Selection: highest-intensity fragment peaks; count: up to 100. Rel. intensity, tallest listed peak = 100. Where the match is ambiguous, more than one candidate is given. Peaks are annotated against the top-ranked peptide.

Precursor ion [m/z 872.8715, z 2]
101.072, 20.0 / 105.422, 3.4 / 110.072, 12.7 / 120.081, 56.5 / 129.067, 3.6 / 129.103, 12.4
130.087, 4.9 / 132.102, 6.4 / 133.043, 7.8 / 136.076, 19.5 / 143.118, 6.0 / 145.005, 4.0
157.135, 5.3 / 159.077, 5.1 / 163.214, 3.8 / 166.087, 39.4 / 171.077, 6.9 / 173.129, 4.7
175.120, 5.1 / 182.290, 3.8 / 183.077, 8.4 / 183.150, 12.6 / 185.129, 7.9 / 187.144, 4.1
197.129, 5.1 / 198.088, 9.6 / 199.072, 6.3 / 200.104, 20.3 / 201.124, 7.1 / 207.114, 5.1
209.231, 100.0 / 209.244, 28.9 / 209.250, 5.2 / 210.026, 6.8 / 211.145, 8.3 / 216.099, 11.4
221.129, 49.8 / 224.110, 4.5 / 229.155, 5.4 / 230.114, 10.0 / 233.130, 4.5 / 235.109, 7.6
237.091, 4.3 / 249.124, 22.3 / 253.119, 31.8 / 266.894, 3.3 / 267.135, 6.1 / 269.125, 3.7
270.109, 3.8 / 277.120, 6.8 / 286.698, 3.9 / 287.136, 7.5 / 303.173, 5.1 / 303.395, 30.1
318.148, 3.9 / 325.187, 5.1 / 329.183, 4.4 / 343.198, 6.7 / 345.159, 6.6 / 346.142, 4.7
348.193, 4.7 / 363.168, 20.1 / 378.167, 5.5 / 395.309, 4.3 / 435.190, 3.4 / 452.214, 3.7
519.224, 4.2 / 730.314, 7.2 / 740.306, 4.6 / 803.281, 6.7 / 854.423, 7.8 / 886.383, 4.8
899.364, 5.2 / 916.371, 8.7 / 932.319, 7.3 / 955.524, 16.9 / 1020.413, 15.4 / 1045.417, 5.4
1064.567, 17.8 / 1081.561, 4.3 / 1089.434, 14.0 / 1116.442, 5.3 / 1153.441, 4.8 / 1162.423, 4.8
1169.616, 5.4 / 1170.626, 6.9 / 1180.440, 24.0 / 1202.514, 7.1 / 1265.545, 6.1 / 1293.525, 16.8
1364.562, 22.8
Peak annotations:
101.072  Imm-Q
110.072  Imm-H
120.081  Imm-F
133.043  Imm-C(cam)
166.087  y1
221.129  a2
235.109  y2-18
249.124  b2
253.119  y2
269.125  int(AQS-18)
287.136  int(AQS)
345.159  int(C(cam)LA)
363.168  y3-18
378.167  b3
435.190  y4-17
452.214  y4
740.306  b7-18
1020.413  b9
1162.423  b10-18
1180.440  b10
1293.525  b11
1364.562  b12
Ranked matches:
1. TFEADGHDFC(cam)LAQSF	0.99
Modifications: carbamidomethylation on C10; Theoretical neutral mass: 1743.7199 Da; Precursor mass error: +4.9 ppm; Explained intensity: 39%; Observed mass: 1743.728 Da; Order not shown by the fragments: T1-F2, A4-F9

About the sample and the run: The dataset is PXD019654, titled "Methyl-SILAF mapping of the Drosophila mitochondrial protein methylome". Sample: Drosophila melanogaster. Digestion was done with trypsin. The data were collected using HCD fragmentation.